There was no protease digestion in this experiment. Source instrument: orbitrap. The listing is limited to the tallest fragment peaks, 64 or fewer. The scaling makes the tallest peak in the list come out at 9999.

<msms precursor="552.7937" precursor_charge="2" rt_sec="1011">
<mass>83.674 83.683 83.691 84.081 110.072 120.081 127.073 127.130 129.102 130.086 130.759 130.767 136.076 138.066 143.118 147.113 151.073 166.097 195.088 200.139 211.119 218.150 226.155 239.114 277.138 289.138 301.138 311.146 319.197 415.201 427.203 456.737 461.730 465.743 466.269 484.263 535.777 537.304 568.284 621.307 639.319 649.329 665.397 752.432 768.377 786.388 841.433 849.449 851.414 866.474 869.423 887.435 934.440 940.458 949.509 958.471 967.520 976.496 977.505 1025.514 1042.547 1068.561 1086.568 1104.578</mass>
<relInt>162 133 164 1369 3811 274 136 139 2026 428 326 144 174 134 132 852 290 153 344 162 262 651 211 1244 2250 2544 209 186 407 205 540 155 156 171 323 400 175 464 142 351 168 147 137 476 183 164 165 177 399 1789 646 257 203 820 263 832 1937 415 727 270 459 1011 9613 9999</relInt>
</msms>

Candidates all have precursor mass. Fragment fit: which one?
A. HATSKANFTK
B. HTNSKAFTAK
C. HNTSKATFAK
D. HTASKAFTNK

Candidate B, HTNSKAFTAK. Matched b and y fragment ions: 4 for A, 16 for B, 12 for C and 6 for D.

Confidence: near certain
Assignments: 84.081 -> imm. K-NH3, 110.072 -> imm. H, 120.081 -> imm. F, 129.102 -> y1-H2O, 130.086 -> y1-NH3, 147.113 -> y1, 200.139 -> y2-H2O, 211.119 -> a2, 218.150 -> y2, 239.114 -> b2, 319.197 -> y3, 466.269 -> y4, 484.263 -> y9²⁺, 537.304 -> y5, 568.284 -> b5, 621.307 -> b6-H2O, 639.319 -> b6, 665.397 -> y6, 752.432 -> y7, 768.377 -> b7-H2O, 786.388 -> b7, 849.449 -> y8-NH3, 866.474 -> y8, 869.423 -> b8-H2O, 887.435 -> b8, 940.458 -> b9-H2O, 949.509 -> y9-H2O, 958.471 -> b9, 967.520 -> y9, 1104.578 -> p